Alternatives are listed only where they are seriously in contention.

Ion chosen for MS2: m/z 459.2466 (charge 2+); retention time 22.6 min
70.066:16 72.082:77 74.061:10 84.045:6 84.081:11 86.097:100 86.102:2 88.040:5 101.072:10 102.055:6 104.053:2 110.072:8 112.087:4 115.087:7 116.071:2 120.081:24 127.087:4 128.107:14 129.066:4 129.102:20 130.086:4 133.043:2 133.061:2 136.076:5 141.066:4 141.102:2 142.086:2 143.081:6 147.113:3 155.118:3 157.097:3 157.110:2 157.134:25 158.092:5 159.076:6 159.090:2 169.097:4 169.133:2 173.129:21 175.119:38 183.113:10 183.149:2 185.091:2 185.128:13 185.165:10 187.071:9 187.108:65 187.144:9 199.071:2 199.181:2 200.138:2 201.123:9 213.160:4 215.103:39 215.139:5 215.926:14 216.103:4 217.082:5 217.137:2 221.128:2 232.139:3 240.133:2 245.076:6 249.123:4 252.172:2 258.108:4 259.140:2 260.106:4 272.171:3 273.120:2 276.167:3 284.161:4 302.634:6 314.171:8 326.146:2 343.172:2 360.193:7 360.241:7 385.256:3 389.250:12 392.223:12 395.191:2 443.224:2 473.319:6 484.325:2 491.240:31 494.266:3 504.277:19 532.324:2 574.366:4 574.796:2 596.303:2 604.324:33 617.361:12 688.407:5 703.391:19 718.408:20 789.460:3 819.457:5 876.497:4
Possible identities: {"DVVLMQGR": 0.99}
Precursor error: -1.5 ppm
Intensity explained: 49%
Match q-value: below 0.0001
Identified fragments: {"immonium L/I": 86.10, "immonium V": 72.08, "a2": 187.11, "b2": 215.10, "y1": 175.12, "y5": 604.32, "y4": 491.24, "y6": 703.39, "int(VL-CO)": 185.17, "immonium Q": 101.07, "b3": 314.17, "immonium Q-NH3": 84.05, "y1-NH3": 158.09, "a1": 88.04, "int(VL)": 213.16, "immonium R-NH3": 112.09, "int(MQ)": 260.11, "y2": 232.14, "y3-NH3": 343.17, "immonium M": 104.05, "y1-H2O": 157.11}

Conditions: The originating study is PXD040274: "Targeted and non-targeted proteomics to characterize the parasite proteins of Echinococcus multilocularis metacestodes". The sample was prepared from Echinococcus multilocularis. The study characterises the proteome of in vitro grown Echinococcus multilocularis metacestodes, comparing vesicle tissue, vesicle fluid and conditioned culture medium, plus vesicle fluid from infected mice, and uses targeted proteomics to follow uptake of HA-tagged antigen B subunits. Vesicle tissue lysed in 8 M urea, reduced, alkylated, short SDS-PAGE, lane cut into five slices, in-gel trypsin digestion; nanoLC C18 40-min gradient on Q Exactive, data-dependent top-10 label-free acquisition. Recorded for this sample: material: metacestode vesicle tissue; method: nanoLC C18, Q Exactive, data-dependent label-free. The proteins underwent trypsin digestion. Which fragmentation method? HCD.